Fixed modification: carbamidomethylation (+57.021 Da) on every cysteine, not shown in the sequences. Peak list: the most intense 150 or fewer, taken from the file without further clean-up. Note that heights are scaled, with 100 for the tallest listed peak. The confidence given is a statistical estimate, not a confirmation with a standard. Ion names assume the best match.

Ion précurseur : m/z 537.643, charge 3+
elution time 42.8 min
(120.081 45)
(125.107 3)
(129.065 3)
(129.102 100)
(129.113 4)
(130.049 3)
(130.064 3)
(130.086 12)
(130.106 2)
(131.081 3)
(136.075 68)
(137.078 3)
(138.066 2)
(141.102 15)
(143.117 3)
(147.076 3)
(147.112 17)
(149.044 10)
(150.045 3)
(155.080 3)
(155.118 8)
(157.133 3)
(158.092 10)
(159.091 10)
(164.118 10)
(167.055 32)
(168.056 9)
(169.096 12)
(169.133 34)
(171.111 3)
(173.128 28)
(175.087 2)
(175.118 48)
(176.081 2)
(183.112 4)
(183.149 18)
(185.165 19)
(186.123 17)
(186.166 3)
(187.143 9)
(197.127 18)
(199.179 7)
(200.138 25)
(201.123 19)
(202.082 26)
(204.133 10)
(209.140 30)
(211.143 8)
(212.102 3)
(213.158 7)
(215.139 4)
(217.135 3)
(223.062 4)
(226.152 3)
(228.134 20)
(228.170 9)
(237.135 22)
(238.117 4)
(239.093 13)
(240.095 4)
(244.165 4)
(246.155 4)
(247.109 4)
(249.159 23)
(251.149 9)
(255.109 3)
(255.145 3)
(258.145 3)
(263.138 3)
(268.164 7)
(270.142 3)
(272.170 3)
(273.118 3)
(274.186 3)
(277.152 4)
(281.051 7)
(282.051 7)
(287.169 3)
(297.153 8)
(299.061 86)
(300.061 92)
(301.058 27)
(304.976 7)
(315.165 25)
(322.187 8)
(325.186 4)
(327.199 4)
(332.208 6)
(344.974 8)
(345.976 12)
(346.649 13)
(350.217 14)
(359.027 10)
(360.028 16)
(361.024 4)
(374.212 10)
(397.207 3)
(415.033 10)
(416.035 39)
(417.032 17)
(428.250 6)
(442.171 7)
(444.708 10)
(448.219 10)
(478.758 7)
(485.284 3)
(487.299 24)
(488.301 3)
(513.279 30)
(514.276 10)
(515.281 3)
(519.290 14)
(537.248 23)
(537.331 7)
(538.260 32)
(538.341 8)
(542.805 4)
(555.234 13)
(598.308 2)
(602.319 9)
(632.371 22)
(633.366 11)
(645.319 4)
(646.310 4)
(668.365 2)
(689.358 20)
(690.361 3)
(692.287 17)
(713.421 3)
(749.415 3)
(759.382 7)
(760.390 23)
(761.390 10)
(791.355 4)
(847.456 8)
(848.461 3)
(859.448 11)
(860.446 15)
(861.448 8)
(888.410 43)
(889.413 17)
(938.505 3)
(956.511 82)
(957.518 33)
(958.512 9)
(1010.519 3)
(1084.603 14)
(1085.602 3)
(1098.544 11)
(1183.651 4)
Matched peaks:
175.118 y1
246.155 y2
374.212 y3
487.299 y4
602.319 y5
689.358 y6
760.390 y7
859.448 y8
956.511 y9
478.758 y9(2+)
1084.603 y10
542.805 y10(2+)
749.415 y14(2+)
201.123 b2
315.165 b3
428.250 b4
158.092 y1-NH3
938.505 y9-H2O
183.112 b2-H2O
297.153 b3-H2O
173.128 a2
287.169 a3
258.145 VAS internal
268.164 PVA internal
327.199 NIV internal
129.113 immonium R
488.301 y4 M+1
690.361 y6 M+1
761.390 y7 M+1
957.518 y9 M+1
1085.602 y10 M+1
Assignment: LSNIVKPVASDIQAR
ID confidence: 0.99
Modifications: none | Matched intensity: 22% | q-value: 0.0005 | From protein: Fibronectin type-III domain-containing protein 3A (Fndc3a, Q8BX90) | Location: 266-280 | Species: Mus musculus | Neutral mass: 1609.907 Da | Peptide ends: one end was not made by the enzyme

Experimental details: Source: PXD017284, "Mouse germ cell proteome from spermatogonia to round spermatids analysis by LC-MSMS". organism=Mus musculus. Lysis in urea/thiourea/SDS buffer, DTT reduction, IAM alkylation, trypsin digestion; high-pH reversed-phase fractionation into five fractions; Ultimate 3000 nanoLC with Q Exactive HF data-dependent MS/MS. The sample: material: male germ cells; fraction: fraction 5. The digesting enzyme was trypsin. For these measurements the instrument was Q Exactive HF and fragmentation was done by HCD.